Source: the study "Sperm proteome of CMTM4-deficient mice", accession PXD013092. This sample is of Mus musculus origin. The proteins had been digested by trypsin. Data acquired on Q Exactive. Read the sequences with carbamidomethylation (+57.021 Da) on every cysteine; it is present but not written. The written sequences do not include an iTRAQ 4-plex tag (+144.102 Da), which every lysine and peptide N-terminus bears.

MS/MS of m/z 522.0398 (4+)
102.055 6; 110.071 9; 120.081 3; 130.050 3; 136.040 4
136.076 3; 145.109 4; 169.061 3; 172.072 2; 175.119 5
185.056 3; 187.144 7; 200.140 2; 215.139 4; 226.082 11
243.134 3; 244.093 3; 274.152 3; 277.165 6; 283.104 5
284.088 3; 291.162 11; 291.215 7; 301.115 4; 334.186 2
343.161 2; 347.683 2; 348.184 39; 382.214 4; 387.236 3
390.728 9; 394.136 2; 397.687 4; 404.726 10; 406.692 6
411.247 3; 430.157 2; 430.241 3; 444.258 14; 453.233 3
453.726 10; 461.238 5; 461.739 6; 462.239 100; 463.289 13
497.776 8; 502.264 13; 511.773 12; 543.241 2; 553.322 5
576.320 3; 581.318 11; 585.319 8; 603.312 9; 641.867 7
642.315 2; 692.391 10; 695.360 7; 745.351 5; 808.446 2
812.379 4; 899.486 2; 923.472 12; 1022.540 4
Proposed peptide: ELDTVTLEDIKEHVR (very high, 99%)
Elemental formula: C85[13C]6H153N23[15N]2O30 | Monoisotopic mass: 2084.1357 Da | Error: -2.7 ppm | Matched intensity: 20% | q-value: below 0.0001 | Source protein: 26S proteasome non-ATPase regulatory subunit 3 (Psmd3, P14685) | Location: 62-76 | Organism: Mus musculus | Neutral mass: 2084.130 Da | Residues whose order the peaks leave open: E8-D9, I10-E12, H13-V14
Annotated peaks:
  175.119 y1 +R
  411.247 y3 +HV
  463.289 y6 2+ +IKE
  585.319 y8 2+ +ED
  641.867 y9 2+ +L
  692.391 y10 2+ +T
  274.152 b1 +E
  387.236 b2 +L
  502.264 b3 +D
  603.312 b4 +T
  576.320 y8-H2O 2+
  102.055 immonium E
  110.071 immonium H
  145.109 cleaved tag